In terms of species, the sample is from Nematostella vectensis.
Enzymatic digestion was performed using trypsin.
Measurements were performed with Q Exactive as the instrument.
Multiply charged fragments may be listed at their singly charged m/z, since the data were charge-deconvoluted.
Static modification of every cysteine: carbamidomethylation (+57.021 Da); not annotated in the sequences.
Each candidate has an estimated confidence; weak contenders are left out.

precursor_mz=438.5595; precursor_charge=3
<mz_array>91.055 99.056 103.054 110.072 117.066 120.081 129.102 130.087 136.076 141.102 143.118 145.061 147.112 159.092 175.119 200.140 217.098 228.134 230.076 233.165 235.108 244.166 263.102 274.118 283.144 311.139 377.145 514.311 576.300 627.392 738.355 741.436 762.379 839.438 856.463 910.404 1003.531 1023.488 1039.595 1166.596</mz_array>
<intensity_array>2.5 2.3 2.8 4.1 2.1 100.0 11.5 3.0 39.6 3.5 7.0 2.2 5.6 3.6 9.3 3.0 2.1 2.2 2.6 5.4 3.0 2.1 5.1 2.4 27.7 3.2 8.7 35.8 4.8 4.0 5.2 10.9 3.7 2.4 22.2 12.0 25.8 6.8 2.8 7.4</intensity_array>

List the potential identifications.
1. FYFDNLPNKR: 0.99

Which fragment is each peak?
120.081 (imm(F)), 136.076 (imm(Y)), 175.119 (y1+), 200.140 (int. NL-CO), 228.134 (int. NL), 230.076 (int. DN), 235.108 (int. FD-CO), 263.102 (int. FD), 283.144 (a2+), 311.139 (b2+), 377.145 (int. FDN), 514.311 (y4+), 627.392 (y5+), 741.436 (y6+), 839.438 (y7-NH3+), 856.463 (y7+), 1003.531 (y8+), 1166.596 (y9+)

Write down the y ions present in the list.
y1, y4, y5, y6, y7, y8 and y9.

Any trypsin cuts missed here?
Missed cleavage count: 1; located after K9.